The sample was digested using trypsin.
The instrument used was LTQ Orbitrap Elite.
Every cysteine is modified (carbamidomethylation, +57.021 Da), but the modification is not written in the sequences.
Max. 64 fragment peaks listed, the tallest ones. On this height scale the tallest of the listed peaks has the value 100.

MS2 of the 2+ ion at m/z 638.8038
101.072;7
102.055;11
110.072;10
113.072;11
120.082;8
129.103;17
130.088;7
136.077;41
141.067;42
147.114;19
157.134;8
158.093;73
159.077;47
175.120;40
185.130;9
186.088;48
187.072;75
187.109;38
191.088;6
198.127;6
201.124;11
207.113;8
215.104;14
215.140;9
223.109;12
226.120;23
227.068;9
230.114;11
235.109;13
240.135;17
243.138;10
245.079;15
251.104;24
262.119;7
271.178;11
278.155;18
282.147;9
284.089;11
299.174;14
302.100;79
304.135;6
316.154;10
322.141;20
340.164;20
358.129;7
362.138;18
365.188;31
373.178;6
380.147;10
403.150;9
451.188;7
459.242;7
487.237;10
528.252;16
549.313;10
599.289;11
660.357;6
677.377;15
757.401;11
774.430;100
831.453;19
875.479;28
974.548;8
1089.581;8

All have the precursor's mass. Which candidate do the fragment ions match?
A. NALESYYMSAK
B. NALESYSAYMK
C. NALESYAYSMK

C, peptide NALESYAYSMK. Ion matches (b and y): 4 for A, 5 for B and 7 for C.

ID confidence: 99%
Fragment annotation: 102.055 (Imm-E) | 129.103 (y(1)-H2O) | 130.088 (y(1)-NH3) | 136.077 (Imm-Y) | 147.114 (y(1)) | 158.093 (a(2)) | 186.088 (b(2)) | 271.178 (a(3)) | 278.155 (y(2)) | 282.147 (b(3)-NH3) | 299.174 (b(3)) | 322.141 (internal-SYA) | 362.138 (internal-ESY-H2O) | 365.188 (y(3)) | 380.147 (internal-ESY) | 451.188 (internal-ESYA) | 528.252 (y(4)) | 599.289 (y(5))
Likely also present: GEDVTPQNFLR [z=2] - 175.120 (y(1)) | 187.072 (b(2)) | 302.100 (b(3)) | 549.313 (y(4)) | 677.377 (y(5)) | 774.430 (y(6)) | 875.479 (y(7)) | 974.548 (y(8)) | 1089.581 (y(9))